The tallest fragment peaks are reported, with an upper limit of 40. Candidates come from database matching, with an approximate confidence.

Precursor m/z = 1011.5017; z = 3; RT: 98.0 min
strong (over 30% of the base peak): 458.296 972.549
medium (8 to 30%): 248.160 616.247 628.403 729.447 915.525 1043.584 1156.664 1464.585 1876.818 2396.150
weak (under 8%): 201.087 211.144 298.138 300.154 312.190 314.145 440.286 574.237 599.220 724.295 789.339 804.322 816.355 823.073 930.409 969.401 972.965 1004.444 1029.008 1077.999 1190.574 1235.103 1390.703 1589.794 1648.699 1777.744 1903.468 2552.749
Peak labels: y2 at 248.160, y4 at 458.296, y6 at 628.403, y7 at 729.447, y8 at 915.525, y9 at 972.549, y10 at 1043.584, y11 at 1156.664, b3 at 314.145, b6 at 616.247, b8 at 804.322, b10 at 1004.444, b14 at 1464.585, b16 at 1648.699, b17 at 1777.744, b18 at 1876.818, y4-H2O at 440.286, b6-NH3 at 599.220, internal AE at 201.087, internal IP at 211.144, internal DIA at 300.154, internal PLT at 312.190
Putative IDs: {"NAQNGMSTSLSEEDIAEVIAGWTGIPLTK": "99%"}
PTMs: none
Elemental formula: C130H210N34O47S
Error: +0.8 ppm
Bonds covered: 15 of 28
Protein: ATP-dependent Clp protease ATP-binding subunit ClpC (clpC, Q99W78)

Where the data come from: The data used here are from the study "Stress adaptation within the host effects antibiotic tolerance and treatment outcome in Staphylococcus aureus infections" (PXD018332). Source organism: Staphylococcus aureus. Sample details: extract: insoluble protein fraction, trypsin digest. The peptides come from proteins digested with trypsin. Which instrument? Q Exactive.